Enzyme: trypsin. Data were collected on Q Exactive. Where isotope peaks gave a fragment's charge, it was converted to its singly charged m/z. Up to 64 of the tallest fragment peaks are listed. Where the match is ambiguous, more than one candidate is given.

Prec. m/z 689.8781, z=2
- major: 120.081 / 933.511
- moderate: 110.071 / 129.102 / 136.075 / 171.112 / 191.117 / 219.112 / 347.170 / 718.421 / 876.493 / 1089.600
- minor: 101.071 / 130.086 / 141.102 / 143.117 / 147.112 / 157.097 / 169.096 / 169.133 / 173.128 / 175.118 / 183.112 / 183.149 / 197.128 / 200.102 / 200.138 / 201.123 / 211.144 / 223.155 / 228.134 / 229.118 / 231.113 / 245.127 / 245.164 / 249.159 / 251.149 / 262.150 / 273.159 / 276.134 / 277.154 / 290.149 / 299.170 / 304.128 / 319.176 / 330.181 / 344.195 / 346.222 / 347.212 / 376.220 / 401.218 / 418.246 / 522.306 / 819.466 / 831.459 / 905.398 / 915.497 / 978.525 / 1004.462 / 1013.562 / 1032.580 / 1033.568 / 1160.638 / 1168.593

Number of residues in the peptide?
14 residues in total.

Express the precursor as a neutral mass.
The m/z less the proton mass (1.00728), all multiplied by 2, is 1377.742 Da.

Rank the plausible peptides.
AFAGVGGTPVFISR (99%)

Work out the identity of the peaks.
120.081 imm. F, 129.102 GV-CO internal, 157.097 GV internal, 169.133 PV-CO internal, 173.128 IS-CO internal, 175.118 y1, 183.112 IS-H2O internal, 191.117 a2, 197.128 PV internal, 201.123 IS internal, 219.112 b2, 228.134 AGV internal, 262.150 y2, 276.134 FAG internal, 290.149 b3, 319.176 a4, 344.195 PVF internal, 347.170 b4, 522.306 y4, 718.421 y6, 819.466 y7, 876.493 y8, 915.497 y9-H2O, 933.511 y9, 1032.580 y10, 1089.600 y11, 1160.638 y12

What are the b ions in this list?
b2, b3 and b4.

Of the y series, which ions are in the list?
y1, y2, y4, y6, y7, y8, y9, y10, y11 and y12.

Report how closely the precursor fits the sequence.
Referenced to the computed m/z of 689.8775, the error is +0.8 ppm.

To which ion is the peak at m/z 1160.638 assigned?
Assignment for m/z 1160.638: y12, i.e. the last 12 residues (AGVGGTPVFISR), charge 1+.